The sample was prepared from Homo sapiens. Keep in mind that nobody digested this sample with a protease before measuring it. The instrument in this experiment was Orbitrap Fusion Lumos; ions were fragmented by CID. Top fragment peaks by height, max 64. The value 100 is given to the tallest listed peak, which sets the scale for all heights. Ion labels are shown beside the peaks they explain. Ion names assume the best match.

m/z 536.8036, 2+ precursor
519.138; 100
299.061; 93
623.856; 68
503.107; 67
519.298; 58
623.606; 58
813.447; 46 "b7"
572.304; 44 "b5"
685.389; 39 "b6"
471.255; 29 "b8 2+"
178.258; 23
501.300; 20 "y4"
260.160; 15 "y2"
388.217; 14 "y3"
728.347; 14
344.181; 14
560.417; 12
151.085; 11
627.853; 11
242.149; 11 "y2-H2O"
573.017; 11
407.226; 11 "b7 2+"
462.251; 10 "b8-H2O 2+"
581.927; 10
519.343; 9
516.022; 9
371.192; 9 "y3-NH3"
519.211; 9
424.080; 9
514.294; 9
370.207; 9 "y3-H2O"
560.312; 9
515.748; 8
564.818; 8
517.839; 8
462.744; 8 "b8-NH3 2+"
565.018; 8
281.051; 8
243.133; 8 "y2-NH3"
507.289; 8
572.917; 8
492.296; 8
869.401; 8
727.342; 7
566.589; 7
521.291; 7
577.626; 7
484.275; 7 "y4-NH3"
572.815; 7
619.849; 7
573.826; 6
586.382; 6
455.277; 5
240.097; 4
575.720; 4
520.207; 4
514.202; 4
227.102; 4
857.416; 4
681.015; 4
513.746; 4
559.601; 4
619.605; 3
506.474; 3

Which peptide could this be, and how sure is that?
KQTDVLQQL
Assignment confidence: 98%
Alternatives: none

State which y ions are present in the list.
y2, y3 and y4.

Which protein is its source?
Cytoplasmic dynein 1 heavy chain 1 (DYNC1H1, Q14204), residues 1849 to 1857.

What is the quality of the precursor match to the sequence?
Computed m/z 536.8035, giving +0.2 ppm error.

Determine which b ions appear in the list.
b5, b6, b7 and b8.